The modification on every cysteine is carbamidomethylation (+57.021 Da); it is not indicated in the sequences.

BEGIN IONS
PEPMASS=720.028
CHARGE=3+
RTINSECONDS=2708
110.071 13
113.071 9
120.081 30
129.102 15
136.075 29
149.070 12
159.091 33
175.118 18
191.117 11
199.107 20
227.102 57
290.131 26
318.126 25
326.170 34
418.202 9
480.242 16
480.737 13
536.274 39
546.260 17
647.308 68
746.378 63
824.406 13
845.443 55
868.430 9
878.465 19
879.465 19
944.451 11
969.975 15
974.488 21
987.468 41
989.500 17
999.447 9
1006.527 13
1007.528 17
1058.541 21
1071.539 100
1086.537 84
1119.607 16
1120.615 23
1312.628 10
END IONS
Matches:
1) [+42.0106]-AFWSKYYVPEVVTQNER 90%
PTMs: acetylation on the N-terminus; Elemental formula: C101H144N24O29; Theoretical neutral mass: 2157.0531 Da; Explained intensity: 55%; Bonds covered: 8 of 16; Observed mass: 2157.062 Da; Order not shown by the fragments: A1-V8, N15-E16
Peak identities: 120.08: immonium F, 136.08: immonium Y, 159.09: immonium W, 175.12: y1, 199.11: int. PE-CO, 227.10: int. PE, 326.17: int. VPE, 418.20: y3, 536.27: y9(2+), 546.26: y4, 647.31: y5, 746.38: y6, 845.44: y7, 974.49: y8, 1071.54: y9

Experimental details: Source organism: Homo sapiens. For digestion, trypsin was used. The fragments were produced by HCD.